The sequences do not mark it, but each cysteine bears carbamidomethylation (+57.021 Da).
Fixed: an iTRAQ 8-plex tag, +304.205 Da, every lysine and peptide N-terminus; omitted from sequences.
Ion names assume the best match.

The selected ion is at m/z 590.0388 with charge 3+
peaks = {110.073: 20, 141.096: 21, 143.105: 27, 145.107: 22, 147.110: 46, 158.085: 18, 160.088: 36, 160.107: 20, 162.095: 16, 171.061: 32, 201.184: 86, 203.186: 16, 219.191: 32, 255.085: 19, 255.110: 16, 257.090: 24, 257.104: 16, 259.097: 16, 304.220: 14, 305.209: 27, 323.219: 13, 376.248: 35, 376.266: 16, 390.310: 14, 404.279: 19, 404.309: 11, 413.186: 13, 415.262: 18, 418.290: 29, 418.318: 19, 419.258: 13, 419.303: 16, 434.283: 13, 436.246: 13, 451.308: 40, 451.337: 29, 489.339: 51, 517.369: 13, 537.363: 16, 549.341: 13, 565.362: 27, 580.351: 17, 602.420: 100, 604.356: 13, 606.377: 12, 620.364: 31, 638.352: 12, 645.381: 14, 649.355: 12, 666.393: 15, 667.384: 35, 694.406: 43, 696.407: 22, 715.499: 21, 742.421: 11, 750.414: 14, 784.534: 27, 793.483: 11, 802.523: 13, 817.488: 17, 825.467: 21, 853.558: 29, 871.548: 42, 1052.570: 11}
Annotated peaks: 580.351 y2; 667.384 y3; 376.248 b1; 489.339 b2; 602.420 b3; 715.499 b4; 802.523 b5; 434.283 y1-17; 784.534 b5-18; 871.548 b6-18; 305.209 whole tag
Best hit: ALLLSSVLSEK
How sure: 99%
Modifications: only the fixed ones; Theoretical neutral mass: 1767.0967 Da; Matched intensity: 25%; Cleavages seen: 7 of 10; Species: Mus musculus; Neutral mass: 1767.095 Da

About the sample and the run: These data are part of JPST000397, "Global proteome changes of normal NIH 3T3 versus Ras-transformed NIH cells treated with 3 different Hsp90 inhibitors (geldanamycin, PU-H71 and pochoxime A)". The sample originates from Mus musculus. Sample details: material: cultured fibroblast cells; time: 24 h treatment; medium: DMEM with 10% fetal bovine serum; mixed in run: normal NIH-3T3 and Ras-transformed NIH-3T3 cells treated with vehicle (DMSO), geldanamycin, PU-H71 or pochoxime A. Protease for the digest: trypsin. Instrument of acquisition: TripleTOF 5600.